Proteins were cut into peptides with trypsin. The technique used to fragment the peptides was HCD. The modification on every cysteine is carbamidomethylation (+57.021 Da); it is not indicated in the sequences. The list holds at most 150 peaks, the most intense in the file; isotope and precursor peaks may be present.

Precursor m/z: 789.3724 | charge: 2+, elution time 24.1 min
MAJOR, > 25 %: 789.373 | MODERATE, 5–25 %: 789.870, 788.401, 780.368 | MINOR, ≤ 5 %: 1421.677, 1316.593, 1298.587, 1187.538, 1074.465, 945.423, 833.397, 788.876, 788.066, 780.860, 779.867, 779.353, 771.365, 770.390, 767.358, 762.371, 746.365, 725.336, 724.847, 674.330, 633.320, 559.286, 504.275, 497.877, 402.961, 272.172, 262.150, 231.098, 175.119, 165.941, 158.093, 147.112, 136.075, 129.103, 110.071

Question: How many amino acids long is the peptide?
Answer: Number of residues: 13.

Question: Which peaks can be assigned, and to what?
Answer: 789.373 (prec++); 789.870 (prec++ iso1); 780.368 (prec-H2O++); 262.150 (y(2)+); 1316.593 (b(11)+); 780.860 (prec-NH3++); 559.286 (y(9)++); 724.847 (y(12)++); 1074.465 (b(9)+); 175.119 (y(1)+); 945.423 (b(8)+); 1187.538 (b(10)+); 504.275 (y(4)+); 633.320 (y(5)+); 833.397 (y(7)+); 1298.587 (b(11)-H2O+); 231.098 (b(2)+); 674.330 (y(11)++); 158.093 (y(1)-NH3+); 762.371 (y(6)+)

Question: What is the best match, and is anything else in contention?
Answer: {"ETTEQRAEELESR": "confident, 99%"}